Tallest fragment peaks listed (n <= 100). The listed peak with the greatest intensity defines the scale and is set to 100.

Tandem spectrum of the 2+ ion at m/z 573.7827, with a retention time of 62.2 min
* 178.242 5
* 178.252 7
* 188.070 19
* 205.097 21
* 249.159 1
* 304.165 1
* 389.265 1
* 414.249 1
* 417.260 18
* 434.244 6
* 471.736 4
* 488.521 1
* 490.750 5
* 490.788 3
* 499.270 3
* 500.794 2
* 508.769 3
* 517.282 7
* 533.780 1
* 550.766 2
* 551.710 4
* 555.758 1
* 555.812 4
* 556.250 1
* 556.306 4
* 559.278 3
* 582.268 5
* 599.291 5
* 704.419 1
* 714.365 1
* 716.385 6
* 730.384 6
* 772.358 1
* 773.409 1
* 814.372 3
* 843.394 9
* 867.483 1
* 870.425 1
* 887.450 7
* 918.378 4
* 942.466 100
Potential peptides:
1. KVWDDQAVW	0.99
Mods: none | Precursor error: +0.3 ppm | Explained intensity: 49% | Bond coverage: 4 of 8 | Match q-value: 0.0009 | Precursor neutral mass: 1145.551 Da | Order taken from the database: K1-W3, D4-Q6
Fragment annotation: 205.10 y1 | 304.17 y2 | 414.25 b3 | 471.74 b8++ | 772.36 b6 | 843.39 b7 | 942.47 b8

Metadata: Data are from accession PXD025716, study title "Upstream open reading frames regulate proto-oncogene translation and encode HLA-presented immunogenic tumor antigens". Sample organism: Homo sapiens. Sample conditions: material: CD34-enriched hematopoietic progenitor cells from mobilized blood; clinical group: benign (no hematological malignancy); extract: HLA class I peptides (W6/32 immunoaffinity); method: nano-LC-MS/MS, Orbitrap Fusion Lumos, CID, positive. Sample preparation did not include digestion with a protease. The spectra were recorded with CID fragmentation.